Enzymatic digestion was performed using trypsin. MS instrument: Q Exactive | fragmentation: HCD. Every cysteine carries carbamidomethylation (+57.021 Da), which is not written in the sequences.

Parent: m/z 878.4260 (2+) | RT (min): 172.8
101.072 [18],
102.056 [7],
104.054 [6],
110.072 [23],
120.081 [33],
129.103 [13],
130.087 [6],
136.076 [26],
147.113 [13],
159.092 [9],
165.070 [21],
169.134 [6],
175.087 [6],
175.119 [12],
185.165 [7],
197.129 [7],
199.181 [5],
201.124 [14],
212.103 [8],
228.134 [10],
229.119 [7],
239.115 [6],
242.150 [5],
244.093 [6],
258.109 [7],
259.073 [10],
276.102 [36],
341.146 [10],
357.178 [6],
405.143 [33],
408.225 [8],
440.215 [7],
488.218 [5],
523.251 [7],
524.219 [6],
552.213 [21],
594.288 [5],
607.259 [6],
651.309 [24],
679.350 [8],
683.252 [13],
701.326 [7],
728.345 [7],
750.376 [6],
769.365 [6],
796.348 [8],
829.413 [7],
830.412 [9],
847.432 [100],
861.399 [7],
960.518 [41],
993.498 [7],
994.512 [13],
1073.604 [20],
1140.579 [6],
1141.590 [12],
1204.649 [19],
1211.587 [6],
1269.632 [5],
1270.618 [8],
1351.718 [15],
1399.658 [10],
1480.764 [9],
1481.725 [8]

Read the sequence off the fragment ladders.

A neutral mass of 1754.837 Da follows from the precursor at m/z 878.4260 with charge 2+.

y ladder as read from the C-terminus, with water plus a proton (19.018) as the base:
y1 147.113: +128.095 = K
y3 408.225: +261.112 = maybe F + N; order not shown
y4 523.251: +115.026 = D
y5 594.288: +71.037 = A
y6 651.309: +57.021 = G
y7 750.376: +99.067 = V
y8 847.432: +97.056 = P
y9 960.518: +113.086 = L/I
y10 1073.604: +113.086 = L/I
y11 1204.649: +131.045 = M
y12 1351.718: +147.069 = F
y13 1480.764: +129.046 = E
Interval from the last y ion to the full peptide (MH+): 275.08 = maybe M(+15.99) + Q; order not shown

b ladder, starting at 1.007 for a proton, read from the N-terminus:
b2 276.102: +275.095 = maybe M(+15.99) + Q; order not shown
b3 405.143: +129.041 = E
b4 552.213: +147.070 = F
b5 683.252: +131.039 = M
b6 796.348: +113.096 = L/I

So far the sequence reads (275.095 Da)EFMLLPVGAD(261.112 Da)K, with masses in place of the unread parts. Each L may be isoleucine.

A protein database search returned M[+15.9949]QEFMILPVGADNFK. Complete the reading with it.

M[+15.9949]Q weighs 275.094, for the gap of 275.095.
NF weighs 261.111, for the gap of 261.112.
Peptide mass: 1754.837 Da (calculated).

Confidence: secure, 99%
Fragment matches: 101.072 [imm(Q)]; 102.056 [imm(E)]; 104.054 [imm(M)]; 120.081 [imm(F)]; 129.103 [y1-H2O]; 130.087 [y1-NH3]; 147.113 [y1]; 169.134 [int. PV-CO]; 197.129 [int. PV]; 212.103 [b2-CH4SO]; 228.134 [int. VGA]; 244.093 [int. GAD]; 258.109 [int. QE]; 259.073 [b2-NH3]; 276.102 [b2]; 341.146 [b3-CH4SO]; 405.143 [b3]; 408.225 [y3]; 440.215 [int. PVGAD]; 488.218 [b4-CH4SO]; 523.251 [y4]; 524.219 [a4]; 552.213 [b4]; 594.288 [y5]; 651.309 [y6]; 683.252 [b5]; 750.376 [y7]; 796.348 [b6]; 829.413 [y8-H2O]; 830.412 [y8-NH3]; 847.432 [y8]; 960.518 [y9]; 1073.604 [y10]; 1204.649 [y11]; 1351.718 [y12]; 1480.764 [y13]